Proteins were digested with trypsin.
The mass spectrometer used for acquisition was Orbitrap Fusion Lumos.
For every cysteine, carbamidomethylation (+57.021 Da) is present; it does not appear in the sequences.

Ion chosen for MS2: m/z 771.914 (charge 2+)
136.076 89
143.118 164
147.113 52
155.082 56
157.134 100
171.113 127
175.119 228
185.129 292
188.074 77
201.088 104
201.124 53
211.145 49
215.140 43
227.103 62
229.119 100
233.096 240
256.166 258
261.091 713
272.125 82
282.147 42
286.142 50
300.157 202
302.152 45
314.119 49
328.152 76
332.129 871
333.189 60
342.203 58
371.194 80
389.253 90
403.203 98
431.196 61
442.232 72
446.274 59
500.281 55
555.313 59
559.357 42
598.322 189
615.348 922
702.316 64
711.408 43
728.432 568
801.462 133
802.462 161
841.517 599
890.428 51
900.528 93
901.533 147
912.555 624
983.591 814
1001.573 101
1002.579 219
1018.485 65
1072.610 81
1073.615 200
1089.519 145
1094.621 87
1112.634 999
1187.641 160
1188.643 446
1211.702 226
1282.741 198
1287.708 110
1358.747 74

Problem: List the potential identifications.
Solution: MEAVEAALLPETLR
Conf.: very strong, 99%

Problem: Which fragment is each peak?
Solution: 143.118 int(AV-28), 157.134 int(AL-28), 171.113 int(AV), 175.119 y1, 185.129 int(AL), 201.088 int(EA), 201.124 int(VE-28), 211.145 int(LP), 215.140 int(TL), 227.103 int(PE), 229.119 int(VE), 233.096 a2, 256.166 int(AAL), 261.091 b2, 272.125 int(EAA), 282.147 int(EAV-18), 300.157 int(EAV), 314.119 b3-18, 328.152 int(PET), 332.129 b3, 371.194 int(AVEA), 389.253 y3, 403.203 a4, 431.196 b4, 500.281 y4-18, 598.322 y5-17, 615.348 y5, 702.316 b7, 711.408 y6-17, 728.432 y6, 841.517 y7, 912.555 y8, 983.591 y9, 1094.621 y10-18, 1112.634 y10, 1211.702 y11, 1282.741 y12

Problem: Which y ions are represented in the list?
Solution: y1, y3, y5, y6, y7, y8, y9, y10, y11 and y12.

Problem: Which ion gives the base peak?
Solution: Assignment for m/z 1112.634: y10, i.e. the last 10 residues (EAALLPETLR), charge 1+.

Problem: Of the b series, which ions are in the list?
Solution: b2, b3, b4 and b7.

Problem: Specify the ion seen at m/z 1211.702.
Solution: mz=1211.702; ion=y11; description=the last 11 residues (VEAALLPETLR), charge 1+